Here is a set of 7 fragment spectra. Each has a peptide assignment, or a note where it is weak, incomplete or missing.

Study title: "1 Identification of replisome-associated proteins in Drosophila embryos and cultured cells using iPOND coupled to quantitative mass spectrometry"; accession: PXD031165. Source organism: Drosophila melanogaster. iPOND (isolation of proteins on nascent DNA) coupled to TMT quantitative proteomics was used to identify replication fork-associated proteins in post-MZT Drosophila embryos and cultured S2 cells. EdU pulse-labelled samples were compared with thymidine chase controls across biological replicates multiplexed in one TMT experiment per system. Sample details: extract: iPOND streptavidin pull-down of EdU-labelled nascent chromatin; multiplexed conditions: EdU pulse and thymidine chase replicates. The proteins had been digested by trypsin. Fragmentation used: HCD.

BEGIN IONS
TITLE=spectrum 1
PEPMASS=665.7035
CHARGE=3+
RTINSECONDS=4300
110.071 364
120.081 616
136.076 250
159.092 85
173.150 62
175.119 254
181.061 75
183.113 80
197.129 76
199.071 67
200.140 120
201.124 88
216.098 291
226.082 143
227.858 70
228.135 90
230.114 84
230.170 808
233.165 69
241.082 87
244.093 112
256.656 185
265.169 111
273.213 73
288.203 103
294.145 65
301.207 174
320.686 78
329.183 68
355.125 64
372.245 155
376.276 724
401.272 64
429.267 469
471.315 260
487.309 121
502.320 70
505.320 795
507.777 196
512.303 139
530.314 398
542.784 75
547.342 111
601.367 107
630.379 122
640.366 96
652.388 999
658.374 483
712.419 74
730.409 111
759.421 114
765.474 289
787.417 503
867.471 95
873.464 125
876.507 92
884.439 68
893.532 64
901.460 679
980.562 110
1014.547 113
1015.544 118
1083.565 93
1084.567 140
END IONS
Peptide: [TMT6plex]-AQTQENLSQLFEK[TMT6plex] as its M+1 isotope (prob. 0.99)
Elemental formula: C82[13C]8H146N20[15N]2O28
Cleavages seen: 12 of 12
Identified fragments:
ion	m/z
F immonium	120.081
internal LS-H2O	183.113
internal NL-CO	200.140
internal LS	201.124
internal SQ	216.098
internal EN-H2O	226.082
internal NL	228.135
internal QT	230.114
whole tag	230.170
internal EN	244.093
a1	273.213
b1	301.207
internal LSQ	329.183
y1	376.276
a2	401.272
b2	429.267
y2-H2O	487.309
a3	502.320
y2	505.320
b3-H2O	512.303
b3	530.314
a4	630.379
b4-H2O	640.366
y3	652.388
b4	658.374
a5	759.421
y4	765.474
b5	787.417
a6	873.464
y5-NH3	876.507
b6-NH3	884.439
y5	893.532
b6	901.460
y6	980.562
b7	1014.547
b7 M+1	1015.544
b8-H2O	1083.565
b8-H2O M+1	1084.567

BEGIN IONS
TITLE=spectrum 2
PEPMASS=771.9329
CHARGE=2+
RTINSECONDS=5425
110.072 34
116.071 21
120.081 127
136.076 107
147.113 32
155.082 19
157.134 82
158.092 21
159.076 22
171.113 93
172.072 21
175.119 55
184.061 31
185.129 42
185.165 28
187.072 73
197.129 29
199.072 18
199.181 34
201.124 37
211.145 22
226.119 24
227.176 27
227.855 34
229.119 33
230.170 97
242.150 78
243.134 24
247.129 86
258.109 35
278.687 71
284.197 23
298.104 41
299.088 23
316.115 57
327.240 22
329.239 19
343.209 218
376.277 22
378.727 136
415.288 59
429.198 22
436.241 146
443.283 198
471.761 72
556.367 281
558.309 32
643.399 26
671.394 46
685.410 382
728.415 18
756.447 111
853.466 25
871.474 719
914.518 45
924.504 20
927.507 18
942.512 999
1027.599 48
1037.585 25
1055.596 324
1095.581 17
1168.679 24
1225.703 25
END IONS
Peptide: [TMT6plex]-NVLEADALLGAID (prob. 0.99)
Elemental formula: C65[13C]4H116N15[15N]O23
Precursor error: +0.6 ppm
Cleavages seen: 10 of 12
Identified fragments:
ion	m/z
internal AL-CO	157.134
internal AD-CO	159.076
internal LG	171.113
internal AL	185.129
internal AD	187.072
internal LL-CO	199.181
internal LL	227.176
y2-H2O	229.119
whole tag	230.170
internal LGA	242.150
internal LE	243.134
y2	247.129
internal ADA	258.109
internal LLG	284.197
internal EAD-H2O	298.104
internal EAD	316.115
a2	415.288
internal LEAD	429.198
b2	443.283
b3	556.367
b4	685.410
b5	756.447
b6-H2O	853.466
b6	871.474
a7	914.518
b7-H2O	924.504
b7	942.512
a8	1027.599
b8-H2O	1037.585
b8	1055.596
b9	1168.679
b10	1225.703

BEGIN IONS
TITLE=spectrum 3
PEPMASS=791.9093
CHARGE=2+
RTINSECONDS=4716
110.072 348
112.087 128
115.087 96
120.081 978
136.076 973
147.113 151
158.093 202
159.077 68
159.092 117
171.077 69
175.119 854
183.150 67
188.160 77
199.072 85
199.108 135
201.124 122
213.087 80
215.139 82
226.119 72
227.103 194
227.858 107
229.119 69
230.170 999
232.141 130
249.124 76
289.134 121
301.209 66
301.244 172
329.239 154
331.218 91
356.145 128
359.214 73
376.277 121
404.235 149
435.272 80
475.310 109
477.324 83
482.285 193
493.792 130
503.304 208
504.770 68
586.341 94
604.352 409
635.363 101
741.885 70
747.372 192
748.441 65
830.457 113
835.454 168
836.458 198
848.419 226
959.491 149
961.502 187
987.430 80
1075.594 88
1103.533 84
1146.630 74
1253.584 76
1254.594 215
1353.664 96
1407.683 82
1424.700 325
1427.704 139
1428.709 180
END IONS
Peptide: [TMT6plex]-VSSEDTILAMMR as its M+1 isotope (prob. 0.90)
Elemental formula: C63[13C]4H117N16[15N]O22S2
Cleavages seen: 6 of 11
Identified fragments:
ion	m/z
R-NH3 immonium	112.087
y1-NH3	158.093
y1	175.119
whole tag	230.170
y2-NH3	289.134
a1	301.244
b1	329.239
a3	475.310
b3	503.304
b5	747.372
y7	835.454
y7 M+1	836.458
b6	848.419
b7	961.502
y11	1253.584
y11 M+1	1254.594

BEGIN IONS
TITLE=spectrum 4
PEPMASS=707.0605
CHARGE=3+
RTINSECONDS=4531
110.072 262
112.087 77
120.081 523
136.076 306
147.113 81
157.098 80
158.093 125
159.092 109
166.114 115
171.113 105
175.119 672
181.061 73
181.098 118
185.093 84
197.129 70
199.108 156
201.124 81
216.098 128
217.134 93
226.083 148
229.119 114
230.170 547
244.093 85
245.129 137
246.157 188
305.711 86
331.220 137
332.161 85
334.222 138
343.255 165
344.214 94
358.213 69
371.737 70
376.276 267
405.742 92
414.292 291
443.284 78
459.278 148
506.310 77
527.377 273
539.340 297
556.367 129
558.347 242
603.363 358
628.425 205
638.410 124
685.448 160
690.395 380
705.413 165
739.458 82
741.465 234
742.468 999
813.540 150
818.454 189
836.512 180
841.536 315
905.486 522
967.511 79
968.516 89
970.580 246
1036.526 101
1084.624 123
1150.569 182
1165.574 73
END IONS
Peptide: [TMT6plex]-TQVFFDESVPTVYK[TMT6plex] as its M+1 isotope (prob. 0.90)
Elemental formula: C94[13C]8H154N18[15N]2O28
Cleavages seen: 10 of 13
Identified fragments:
ion	m/z
F immonium	120.081
Y immonium	136.076
whole tag	230.170
b1	331.220
y1	376.276
b2	459.278
y2	539.340
b3	558.347
y3	638.410
b4	705.413
y4	739.458
y5	836.512
b6	967.511
b6 M+1	968.516
b8-H2O	1165.574

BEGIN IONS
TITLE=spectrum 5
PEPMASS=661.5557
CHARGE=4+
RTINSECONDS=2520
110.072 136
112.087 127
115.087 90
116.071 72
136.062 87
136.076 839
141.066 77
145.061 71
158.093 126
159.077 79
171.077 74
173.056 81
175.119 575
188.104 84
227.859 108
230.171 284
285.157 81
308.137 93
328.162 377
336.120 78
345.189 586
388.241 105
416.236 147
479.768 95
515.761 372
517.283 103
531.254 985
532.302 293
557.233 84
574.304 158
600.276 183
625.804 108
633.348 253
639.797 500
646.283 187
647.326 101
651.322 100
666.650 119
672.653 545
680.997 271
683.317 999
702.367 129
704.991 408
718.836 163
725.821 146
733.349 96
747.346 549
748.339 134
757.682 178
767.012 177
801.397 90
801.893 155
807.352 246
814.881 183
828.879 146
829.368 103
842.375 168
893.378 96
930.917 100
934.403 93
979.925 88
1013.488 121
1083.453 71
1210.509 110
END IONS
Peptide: [TMT6plex]-GETGQRGDYGDAGYQGRDGEP[Oxidation]GR (prob. 0.75)
Identified fragments:
ion	m/z
R-NH3 immonium	112.087
Y immonium	136.076
internal TG-H2O	141.066
internal GD-CO	145.061
y1-NH3	158.093
internal TG	159.077
internal P[Oxidation]G	171.077
internal GD	173.056
y1	175.119
whole tag	230.171
y3-NH3	328.162
internal GDY	336.120
y3	345.189
a2	388.241
b2	416.236
b8++	515.761
b3	517.283
y5	531.254
b4	574.304
b10++	625.804
y12++	639.797
y6	646.283
b17+++	666.650
b11++	683.317
b5	702.367
b18+++	704.991
b12++	718.836
y14++	725.821
b13++	747.346
b20+++	767.012
y15++	807.352
b14++	828.879
y8-NH3	842.375
y17++	893.378
b8-NH3	1013.488

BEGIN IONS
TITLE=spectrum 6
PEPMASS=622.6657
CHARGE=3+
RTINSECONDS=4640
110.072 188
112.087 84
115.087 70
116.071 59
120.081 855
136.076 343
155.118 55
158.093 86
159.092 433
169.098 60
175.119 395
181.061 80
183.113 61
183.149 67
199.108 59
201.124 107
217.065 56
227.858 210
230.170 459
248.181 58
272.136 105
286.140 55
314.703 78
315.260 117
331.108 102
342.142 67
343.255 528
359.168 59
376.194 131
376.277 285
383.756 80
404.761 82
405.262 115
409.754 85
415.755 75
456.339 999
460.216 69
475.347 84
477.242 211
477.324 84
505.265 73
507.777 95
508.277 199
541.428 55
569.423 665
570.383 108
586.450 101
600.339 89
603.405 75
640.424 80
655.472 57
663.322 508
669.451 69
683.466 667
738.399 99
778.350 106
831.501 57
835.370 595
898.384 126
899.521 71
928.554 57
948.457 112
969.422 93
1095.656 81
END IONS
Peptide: [TMT6plex]-LLINM[Oxidation]SIGDWTSNR as its M+1 isotope (prob. 0.99)
Elemental formula: C78[13C]4H134N21[15N]O25S
Cleavages seen: 11 of 13
Identified fragments:
ion	m/z
R-NH3 immonium	112.087
y1-NH3	158.093
W immonium	159.092
y1	175.119
internal SI-H2O	183.113
internal SI	201.124
whole tag	230.170
y2-NH3	272.136
internal IGD	286.140
a1	315.260
b1	343.255
y3-NH3	359.168
y3	376.194
b2	456.339
y4-NH3	460.216
y4	477.242
a3	541.428
b3	569.423
a4	655.472
y5	663.322
b4	683.466
y6	778.350
y7	835.370
b6-H2O	899.521
y8	948.457

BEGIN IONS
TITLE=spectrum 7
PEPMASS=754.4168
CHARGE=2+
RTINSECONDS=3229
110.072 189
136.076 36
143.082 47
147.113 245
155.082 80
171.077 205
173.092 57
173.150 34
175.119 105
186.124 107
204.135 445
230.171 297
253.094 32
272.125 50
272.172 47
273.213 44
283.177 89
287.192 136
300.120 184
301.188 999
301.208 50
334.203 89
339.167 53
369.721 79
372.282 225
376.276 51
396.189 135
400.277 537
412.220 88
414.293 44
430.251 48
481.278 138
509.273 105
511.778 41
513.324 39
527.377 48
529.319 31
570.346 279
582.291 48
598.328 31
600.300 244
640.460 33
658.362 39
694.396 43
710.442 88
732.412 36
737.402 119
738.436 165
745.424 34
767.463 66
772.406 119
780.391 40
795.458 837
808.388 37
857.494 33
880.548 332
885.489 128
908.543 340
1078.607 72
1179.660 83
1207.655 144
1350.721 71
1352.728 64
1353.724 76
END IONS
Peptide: [TMT6plex]-AEVENIHITPR (prob. 0.85)
Elemental formula: C63[13C]4H111N18[15N]O20
Precursor error: -11.1 ppm
Cleavages seen: 9 of 10
Identified fragments:
ion	m/z
H immonium	110.072
y1	175.119
whole tag	230.171
y2	272.172
a1	273.213
b1	301.208
b2	430.251
b7++	511.778
b3	529.319
b4	658.362
precursor-H2O++	745.424
b5	772.406
a6	857.494
b6	885.489
y9	1078.607
y10	1207.655